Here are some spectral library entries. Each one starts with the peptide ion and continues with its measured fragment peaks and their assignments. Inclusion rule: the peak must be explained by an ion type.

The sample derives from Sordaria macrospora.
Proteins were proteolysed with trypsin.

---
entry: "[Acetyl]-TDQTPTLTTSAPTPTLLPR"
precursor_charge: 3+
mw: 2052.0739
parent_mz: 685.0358
data:
- {moz: 171.112, ab: 88, label: "int TP-CO"}
- {moz: 175.119, ab: 15, label: "y1+"}
- {moz: 181.096, ab: 36, label: "int TP-H2O"}
- {moz: 199.107, ab: 115, label: "int TP"}
- {moz: 211.145, ab: 16, label: "int LP"}
- {moz: 241.082, ab: 91, label: "b2-H2O+"}
- {moz: 244.092, ab: 142, label: "int DQ"}
- {moz: 255.144, ab: 17, label: "y2-NH3+"}
- {moz: 272.171, ab: 59, label: "y2+"}
- {moz: 294.182, ab: 37, label: "int PTL-H2O"}
- {moz: 312.193, ab: 22, label: "int PTL"}
- {moz: 345.141, ab: 23, label: "int DQT"}
- {moz: 348.723, ab: 94, label: "y6++"}
- {moz: 385.254, ab: 17, label: "y3+"}
- {moz: 413.235, ab: 21, label: "int TPTL"}
- {moz: 447.773, ab: 18, label: "y8++"}
- {moz: 488.199, ab: 132, label: "b4+"}
- {moz: 498.338, ab: 31, label: "y4+"}
- {moz: 599.382, ab: 33, label: "y5+"}
- {moz: 668.285, ab: 29, label: "b6-H2O+"}
- {moz: 696.440, ab: 341, label: "y6+"}
- {moz: 781.365, ab: 40, label: "b7-H2O+"}
- {moz: 797.487, ab: 31, label: "y7+"}
- {moz: 876.524, ab: 112, label: "y8-H2O+"}
- {moz: 894.537, ab: 1000, label: "y8+"}
- {moz: 965.571, ab: 91, label: "y9+"}
- {moz: 1052.614, ab: 50, label: "y10+"}
- {moz: 1153.648, ab: 81, label: "y11+"}
- {moz: 1254.689, ab: 103, label: "y12+"}
Conf.: 90%

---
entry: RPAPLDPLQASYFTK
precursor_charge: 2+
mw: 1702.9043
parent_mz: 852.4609
data:
- {moz: 120.081, ab: 95, label: "Imm-F"}
- {moz: 129.102, ab: 95, label: "y1-H2O+"}
- {moz: 130.086, ab: 67, label: "y1-NH3+"}
- {moz: 136.075, ab: 151, label: "Imm-Y"}
- {moz: 147.113, ab: 124, label: "y1+"}
- {moz: 221.128, ab: 18, label: "int FT-CO"}
- {moz: 230.149, ab: 61, label: "y2-H2O+"}
- {moz: 248.160, ab: 245, label: "y2+"}
- {moz: 249.123, ab: 30, label: "int FT"}
- {moz: 254.161, ab: 41, label: "b2+"}
- {moz: 311.139, ab: 11, label: "int YF"}
- {moz: 325.197, ab: 31, label: "b3+"}
- {moz: 326.171, ab: 17, label: "int PLD"}
- {moz: 339.202, ab: 55, label: "int PLQ"}
- {moz: 374.211, ab: 47, label: "b7++"}
- {moz: 377.217, ab: 16, label: "y3-H2O+"}
- {moz: 395.229, ab: 189, label: "y3+"}
- {moz: 410.240, ab: 16, label: "int PLQA"}
- {moz: 412.186, ab: 17, label: "int YFT"}
- {moz: 430.753, ab: 22, label: "b8++"}
- {moz: 494.783, ab: 83, label: "b9++"}
- {moz: 530.301, ab: 97, label: "b10++"}
- {moz: 535.339, ab: 28, label: "b5+"}
- {moz: 558.294, ab: 96, label: "y4+"}
- {moz: 564.811, ab: 154, label: "b11-H2O++"}
- {moz: 573.816, ab: 88, label: "b11++"}
- {moz: 591.313, ab: 22, label: "int PAPLDP"}
- {moz: 632.349, ab: 69, label: "b6-H2O+"}
- {moz: 633.337, ab: 66, label: "b6-NH3+"}
- {moz: 645.323, ab: 89, label: "y5+"}
- {moz: 646.343, ab: 84, label: "b12-H2O++"}
- {moz: 650.362, ab: 1000, label: "b6+"}
- {moz: 655.346, ab: 11, label: "b12++"}
- {moz: 716.359, ab: 84, label: "y6+"}
- {moz: 728.881, ab: 26, label: "b13++"}
- {moz: 779.412, ab: 28, label: "b14++"}
- {moz: 827.398, ab: 19, label: "y7-NH3+"}
- {moz: 832.502, ab: 22, label: "a8+"}
- {moz: 844.426, ab: 31, label: "y7+"}
- {moz: 860.497, ab: 133, label: "b8+"}
- {moz: 960.562, ab: 21, label: "a9+"}
- {moz: 988.556, ab: 121, label: "b9+"}
- {moz: 1031.600, ab: 49, label: "a10+"}
- {moz: 1036.551, ab: 47, label: "y9-H2O+"}
- {moz: 1054.557, ab: 538, label: "y9+"}
- {moz: 1059.600, ab: 126, label: "b10+"}
- {moz: 1118.627, ab: 28, label: "a11+"}
- {moz: 1128.617, ab: 154, label: "b11-H2O+"}
- {moz: 1129.599, ab: 18, label: "b11-NH3+"}
- {moz: 1146.626, ab: 185, label: "b11+"}
- {moz: 1169.586, ab: 19, label: "y10+"}
- {moz: 1264.657, ab: 12, label: "y11-H2O+"}
- {moz: 1281.696, ab: 128, label: "a12+"}
- {moz: 1291.680, ab: 20, label: "b12-H2O+"}
- {moz: 1292.660, ab: 16, label: "b12-NH3+"}
- {moz: 1309.686, ab: 252, label: "b12+"}
- {moz: 1379.726, ab: 41, label: "y12+"}
- {moz: 1428.759, ab: 134, label: "a13+"}
- {moz: 1450.756, ab: 26, label: "y13+"}
- {moz: 1456.769, ab: 240, label: "b13+"}
- {moz: 1529.806, ab: 41, label: "y14-H2O+"}
- {moz: 1539.780, ab: 26, label: "b14-H2O+"}
- {moz: 1547.817, ab: 44, label: "y14+"}
- {moz: 1557.805, ab: 101, label: "b14+"}
Conf.: 99%

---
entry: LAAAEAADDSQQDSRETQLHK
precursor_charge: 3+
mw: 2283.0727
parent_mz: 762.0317
data:
- {moz: 173.092, ab: 44, label: "int AE-CO"}
- {moz: 185.128, ab: 1000, label: "b2+"}
- {moz: 201.087, ab: 147, label: "int AE"}
- {moz: 214.118, ab: 103, label: "int AAA"}
- {moz: 256.166, ab: 692, label: "b3+"}
- {moz: 266.162, ab: 114, label: "y2-H2O+"}
- {moz: 272.124, ab: 285, label: "int AAE"}
- {moz: 284.171, ab: 265, label: "y2+"}
- {moz: 299.208, ab: 80, label: "a4+"}
- {moz: 327.201, ab: 169, label: "b4+"}
- {moz: 343.160, ab: 191, label: "int AAAE"}
- {moz: 397.255, ab: 40, label: "y3+"}
- {moz: 428.249, ab: 43, label: "a5+"}
- {moz: 456.245, ab: 68, label: "b5+"}
- {moz: 499.776, ab: 24, label: "y8++"}
- {moz: 525.310, ab: 25, label: "y4+"}
- {moz: 527.278, ab: 52, label: "b6+"}
- {moz: 728.858, ab: 57, label: "y12++"}
- {moz: 879.402, ab: 92, label: "y15++"}
- {moz: 914.926, ab: 183, label: "y16++"}
- {moz: 915.421, ab: 504, label: "b10+"}
- {moz: 970.443, ab: 42, label: "y17-H2O++"}
- {moz: 970.938, ab: 149, label: "y17-NH3++"}
- {moz: 979.440, ab: 65, label: "y17++"}
- {moz: 998.523, ab: 213, label: "y8+"}
- {moz: 1014.967, ab: 62, label: "y18++"}
- {moz: 1050.472, ab: 77, label: "y19++"}
- {moz: 1113.553, ab: 47, label: "y9+"}
- {moz: 1686.755, ab: 213, label: "y14+"}
Conf.: 99%